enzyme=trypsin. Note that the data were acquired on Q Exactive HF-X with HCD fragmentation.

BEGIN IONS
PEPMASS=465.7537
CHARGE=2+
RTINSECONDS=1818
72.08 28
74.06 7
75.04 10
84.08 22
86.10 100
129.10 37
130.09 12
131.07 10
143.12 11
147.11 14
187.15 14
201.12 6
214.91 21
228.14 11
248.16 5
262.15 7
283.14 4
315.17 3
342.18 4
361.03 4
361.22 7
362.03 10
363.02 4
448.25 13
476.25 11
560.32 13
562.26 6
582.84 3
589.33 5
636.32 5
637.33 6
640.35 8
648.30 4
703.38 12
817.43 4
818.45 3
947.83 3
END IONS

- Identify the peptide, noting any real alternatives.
  LNNLDVSR
Reliability: 0.99

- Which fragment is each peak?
  V immonium (72.08) | L/I immonium (86.10) | b2 (228.14) | y2 (262.15) | b3 (342.18) | y3 (361.22) | y4 (476.25) | y5 (589.33) | y6 (703.38) | y7 (817.43)

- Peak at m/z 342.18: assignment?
  For m/z 342.18, the assignment is b3: the first 3 residues (LNN), charge 1+.

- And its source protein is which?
  Protein YOP1, putative (PF3D7_0316700, O77388), residues 35 to 42.

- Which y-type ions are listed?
  y2, y3, y4, y5, y6 and y7.

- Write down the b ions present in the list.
  b2 and b3.